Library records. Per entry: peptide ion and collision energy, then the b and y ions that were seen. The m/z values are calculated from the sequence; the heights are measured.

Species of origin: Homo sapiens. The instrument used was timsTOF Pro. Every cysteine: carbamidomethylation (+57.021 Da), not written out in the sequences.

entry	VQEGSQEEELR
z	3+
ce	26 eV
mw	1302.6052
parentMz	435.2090
m/z intensità assegnazione
228.134 80 b2+
288.203 64 y2+
402.198 62 y6++
414.198 47 b4+
417.246 51 y3+
546.288 31 y4+
629.289 39 b6+
675.331 100 y5+
758.332 38 b7+

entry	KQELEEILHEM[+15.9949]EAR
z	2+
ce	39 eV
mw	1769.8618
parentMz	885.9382
m/z intensità assegnazione
375.199 76 y3+
628.330 100 b5+
788.336 47 y6+
870.457 83 b7+
901.420 11 y7+
983.541 44 b8+
1272.589 68 y10+
1385.673 30 y11+

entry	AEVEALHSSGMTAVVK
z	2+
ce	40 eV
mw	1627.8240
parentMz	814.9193
m/z intensità assegnazione
416.287 100 y4+
613.319 88 b6+
705.396 72 y7+
792.428 41 y8+
837.410 67 b8+
879.460 65 y9+
1016.519 54 y10+
1284.589 38 b13+
1329.683 29 y13+
1383.657 21 b14+

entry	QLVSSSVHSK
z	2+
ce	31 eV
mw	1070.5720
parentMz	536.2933
m/z intensità assegnazione
341.218 81 b3+
371.204 81 y3+
557.304 46 y5+
644.336 33 y6+
731.368 92 y7+
830.437 100 y8+
943.521 66 y9+